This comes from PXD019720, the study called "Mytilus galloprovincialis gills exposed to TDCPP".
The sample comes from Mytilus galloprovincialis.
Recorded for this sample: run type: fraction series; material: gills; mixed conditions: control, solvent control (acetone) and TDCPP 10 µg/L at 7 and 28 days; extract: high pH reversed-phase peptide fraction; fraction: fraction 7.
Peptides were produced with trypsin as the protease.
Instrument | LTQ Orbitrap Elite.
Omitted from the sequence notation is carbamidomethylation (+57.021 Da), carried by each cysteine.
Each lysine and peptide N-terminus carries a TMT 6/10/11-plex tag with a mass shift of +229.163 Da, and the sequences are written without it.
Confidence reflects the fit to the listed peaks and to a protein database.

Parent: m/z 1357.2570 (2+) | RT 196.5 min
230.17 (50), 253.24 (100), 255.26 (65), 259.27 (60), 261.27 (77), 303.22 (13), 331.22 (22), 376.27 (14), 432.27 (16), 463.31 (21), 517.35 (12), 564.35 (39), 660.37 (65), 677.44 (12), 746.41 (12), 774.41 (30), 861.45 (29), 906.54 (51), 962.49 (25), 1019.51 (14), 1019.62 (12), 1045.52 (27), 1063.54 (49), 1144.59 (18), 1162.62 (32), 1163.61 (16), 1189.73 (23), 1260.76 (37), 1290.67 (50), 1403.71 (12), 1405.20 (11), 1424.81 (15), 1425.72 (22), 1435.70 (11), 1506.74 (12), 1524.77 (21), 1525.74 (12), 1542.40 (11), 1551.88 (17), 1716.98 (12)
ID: TTLDNSTTVQYAGLITQLTSK (0.99)
Mods: only the fixed ones
Formula: C113[13C]8H203N27[15N]2O40
Calculated mass: 2712.4951 Da
Bonds covered: 17 of 20
Protein: Dynein light chain roadblock (MGAL_10B074721, A0A8B6BRC4)
Position in protein: 32-52
Organism: Mytilus galloprovincialis
Neutral mass: 2712.499 Da
Order not fixed by the main ion series: L3-D4, G13-L14, T16-Q17
Ions assigned: 230.17 intact tag, 303.22 a1, 331.22 b1, 376.27 y1, 432.27 b2, 463.31 y2, 517.35 a3, 564.35 y3, 660.37 b4, 677.44 y4, 774.41 b5, 861.45 b6, 906.54 y6, 962.49 b7, 1019.62 y7, 1045.52 b8-H2O, 1063.54 b8, 1144.59 b9-H2O, 1162.62 b9, 1189.73 y9, 1260.76 y10, 1290.67 b10, 1435.70 b11-H2O, 1506.74 b12-H2O, 1524.77 b12, 1551.88 y12